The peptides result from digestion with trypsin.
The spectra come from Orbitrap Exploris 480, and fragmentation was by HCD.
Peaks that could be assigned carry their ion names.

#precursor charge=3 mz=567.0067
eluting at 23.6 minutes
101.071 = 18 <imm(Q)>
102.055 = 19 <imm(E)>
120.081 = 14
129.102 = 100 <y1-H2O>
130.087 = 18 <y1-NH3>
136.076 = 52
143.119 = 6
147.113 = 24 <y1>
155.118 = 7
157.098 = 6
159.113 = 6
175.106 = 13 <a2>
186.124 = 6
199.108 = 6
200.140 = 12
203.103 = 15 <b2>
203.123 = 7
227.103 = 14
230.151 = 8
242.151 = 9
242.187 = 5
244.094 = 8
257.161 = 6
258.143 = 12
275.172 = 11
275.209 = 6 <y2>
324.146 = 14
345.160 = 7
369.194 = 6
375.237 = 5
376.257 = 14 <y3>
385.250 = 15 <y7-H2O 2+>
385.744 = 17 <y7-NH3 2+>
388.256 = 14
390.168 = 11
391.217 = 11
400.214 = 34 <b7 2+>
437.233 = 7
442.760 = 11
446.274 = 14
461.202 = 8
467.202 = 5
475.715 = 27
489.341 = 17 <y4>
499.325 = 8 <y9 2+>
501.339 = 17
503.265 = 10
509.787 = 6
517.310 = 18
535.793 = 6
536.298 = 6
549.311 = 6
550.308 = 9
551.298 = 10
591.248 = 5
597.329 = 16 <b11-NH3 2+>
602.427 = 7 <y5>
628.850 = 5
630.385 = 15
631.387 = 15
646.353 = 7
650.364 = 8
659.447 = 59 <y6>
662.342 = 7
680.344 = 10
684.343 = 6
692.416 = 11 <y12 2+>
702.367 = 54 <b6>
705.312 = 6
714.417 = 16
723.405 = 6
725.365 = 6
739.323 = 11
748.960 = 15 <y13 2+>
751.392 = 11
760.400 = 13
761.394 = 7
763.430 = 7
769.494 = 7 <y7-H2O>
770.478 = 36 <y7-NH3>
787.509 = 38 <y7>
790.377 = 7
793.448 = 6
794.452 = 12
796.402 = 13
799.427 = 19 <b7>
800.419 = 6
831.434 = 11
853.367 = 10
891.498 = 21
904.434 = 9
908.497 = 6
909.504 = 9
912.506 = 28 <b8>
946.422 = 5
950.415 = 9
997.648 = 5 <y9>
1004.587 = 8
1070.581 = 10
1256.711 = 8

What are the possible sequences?
1. TTLKEEPIQGILTKK | 0.99
Further peaks fit a co-eluting peptide: HWLVSGAPNYNEEGK (3+, m/z 567.61): 324.146 is b2; 437.233 is b3; 536.298 is b4; 739.323 is y6; 751.392 is b7; 853.367 is y7